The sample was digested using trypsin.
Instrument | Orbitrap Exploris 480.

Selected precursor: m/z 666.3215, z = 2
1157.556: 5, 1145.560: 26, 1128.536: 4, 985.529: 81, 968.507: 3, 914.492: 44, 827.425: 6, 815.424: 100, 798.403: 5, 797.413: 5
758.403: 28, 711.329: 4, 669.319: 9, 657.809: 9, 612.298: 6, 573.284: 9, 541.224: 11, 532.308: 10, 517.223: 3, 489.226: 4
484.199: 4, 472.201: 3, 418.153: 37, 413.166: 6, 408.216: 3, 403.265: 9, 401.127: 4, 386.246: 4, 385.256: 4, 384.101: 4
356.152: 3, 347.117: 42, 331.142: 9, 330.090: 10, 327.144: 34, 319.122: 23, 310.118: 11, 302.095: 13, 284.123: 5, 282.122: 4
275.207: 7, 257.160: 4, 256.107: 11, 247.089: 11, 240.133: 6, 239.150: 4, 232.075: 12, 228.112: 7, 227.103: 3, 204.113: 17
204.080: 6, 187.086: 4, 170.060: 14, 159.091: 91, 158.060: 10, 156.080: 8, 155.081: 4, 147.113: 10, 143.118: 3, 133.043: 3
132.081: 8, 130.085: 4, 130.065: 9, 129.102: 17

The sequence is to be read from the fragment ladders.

For precursor m/z 666.3215 and charge 2+: neutral mass 1330.628 Da.

With water plus a proton (19.018) as the starting point, the y ladder from the C-terminus reads:
y1 147.113: +128.095 = K
y2 275.207: +128.094 = K
y3 403.265: +128.058 = Q
y4 532.308: +129.043 = E
y6 758.403: +226.095 = a gap that fits E + P (order open)
y7 815.424: +57.021 = G
y8 914.492: +99.068 = V
y9 985.529: +71.037 = A
y10 1145.560: +160.031 = C(+57.02)
MH+ exceeds the last y ion by 186.08, corresponding to W

b ladder, read from the N-terminal end, beginning with a proton (1.007):
b2 347.117: +346.110 = a gap that fits C(+57.02) + W (order open)
b3 418.153: +71.036 = A
b4 517.223: +99.070 = V

These steps get as far as WC[Carbamidomethyl]AVG[gap 226.095]EQKK, leaving the gaps open.

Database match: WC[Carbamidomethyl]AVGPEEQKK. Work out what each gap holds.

PE accounts for the 226.095 gap (calc. 226.095).
The peptide's calculated mass is 1330.634 Da.

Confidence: high
Assignments: y7 (815.424), imm. W (159.091), y9 (985.529), y8 (914.492), b2 (347.117), b3 (418.153), y6 (758.403), y10 (1145.560), a2 (319.122), y1-H2O (129.102), internal C[Carbamidomethyl]A (232.075), y4 (532.308), y1 (147.113), y10(2+) (573.284), internal C[Carbamidomethyl]AV (331.142), y3 (403.265), prec-NH3(2+) (657.809), y2 (275.207), internal C[Carbamidomethyl]A-CO (204.080), internal PEEQK (612.298), internal GPEE (413.166), y7-H2O (797.413), internal GPE (284.123), y7-NH3 (798.403), y1-NH3 (130.085), internal PEEQ (484.199), a4 (489.226), internal GP (155.081), y10-NH3 (1128.536), y3-H2O (385.256), internal QK (257.160), y7(2+) (408.216), b4 (517.223), imm. C(cam) (133.043), y9-NH3 (968.507), internal PE (227.103)